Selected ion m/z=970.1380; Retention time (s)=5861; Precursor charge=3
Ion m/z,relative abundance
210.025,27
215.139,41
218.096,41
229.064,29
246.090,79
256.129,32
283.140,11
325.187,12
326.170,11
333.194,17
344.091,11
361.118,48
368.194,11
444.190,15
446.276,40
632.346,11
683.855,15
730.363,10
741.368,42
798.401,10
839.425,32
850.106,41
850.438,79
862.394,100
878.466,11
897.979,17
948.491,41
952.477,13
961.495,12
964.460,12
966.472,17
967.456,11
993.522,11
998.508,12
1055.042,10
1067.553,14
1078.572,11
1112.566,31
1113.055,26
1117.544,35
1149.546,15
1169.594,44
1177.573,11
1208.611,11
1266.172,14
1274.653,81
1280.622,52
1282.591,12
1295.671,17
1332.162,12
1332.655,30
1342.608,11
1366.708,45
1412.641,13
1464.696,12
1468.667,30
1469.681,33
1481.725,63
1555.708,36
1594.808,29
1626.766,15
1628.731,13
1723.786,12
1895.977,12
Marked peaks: 333.194 [y_2 +WK], 446.276 [y_3 +L], 632.346 [y_5 +AD], 878.466 [y_7 +FV], 1208.611 [y_10 +SDK], 1295.671 [y_11 +S], 1366.708 [y_12 +A], 683.855 [y_12 2+], 1481.725 [y_13 +N(+0.98)], 741.368 [y_13 2+], 1594.808 [y_14 +L], 897.979 [y_16 2+ +SL], 1895.977 [y_17 +T], 948.491 [y_17 2+], 1055.042 [y_19 2+ +NV], 1112.566 [y_20 2+ +D], 1169.594 [y_21 2+ +N], 1274.653 [y_23 2+ +PL], 850.106 [y_23 3+], 1332.162 [y_24 2+ +D], 246.090 [b_2 +NM], 361.118 [b_3 +D], 1464.696 [y_13-NH3], 229.064 [b_2-NH3], 344.091 [b_3-NH3], 218.096 [a_2], 964.460 [parent-NH3 3+], 325.187 [int(PLN)], 326.170 [int(DPL)], 850.438 [y_23 3+ isotope], 1332.655 [y_24 2+ isotope]
Putative IDs:
#1 NMDPLNDNVTSLLN(+0.98)ASSDKFVADLWK (confident, 99%)
Mods: deamidation on N14
Share of listed intensity explained: 57%
Protein's organism: Homo sapiens
Precursor neutral mass: 2907.392 Da

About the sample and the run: The sample originates from Homo sapiens. Recorded for this sample: material: lung tissue; clinical group: lung adenocarcinoma tumor; method: nanoLC-MS/MS, Q Exactive Plus, data-dependent, label-free. The digesting enzyme was trypsin. The method of fragmentation was HCD.